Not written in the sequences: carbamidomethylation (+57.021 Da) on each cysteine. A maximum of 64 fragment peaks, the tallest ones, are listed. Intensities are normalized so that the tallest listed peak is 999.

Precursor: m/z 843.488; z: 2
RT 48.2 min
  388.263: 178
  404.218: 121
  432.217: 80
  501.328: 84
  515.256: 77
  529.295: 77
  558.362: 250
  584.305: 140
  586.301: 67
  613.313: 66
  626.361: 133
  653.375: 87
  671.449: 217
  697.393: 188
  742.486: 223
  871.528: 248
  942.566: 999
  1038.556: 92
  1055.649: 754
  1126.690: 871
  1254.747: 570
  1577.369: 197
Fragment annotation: y6 558.362, y7 +L 671.449, y8 +A 742.486, y9 +E 871.528, y10 +A 942.566, y11 +I 1055.649, y12 +A 1126.690, y13 +Q 1254.747, b7-H2O 613.313
Ranking:
1) GGIGFQAIAEALGLAAVK 99%
PTMs: none | Formula: C77H128N20O22 | Monoisotopic mass: 1684.9512 Da | Matched intensity: 73% | Bonds covered: 8 of 17

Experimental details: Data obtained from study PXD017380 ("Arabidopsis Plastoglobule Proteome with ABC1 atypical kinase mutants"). The sample was sourced from Arabidopsis thaliana. Experimental condition: strain: Col-0; time: 2.5 weeks growth; medium: soil, 16 hour photoperiod. Digested with trypsin. Source instrument: Q Exactive.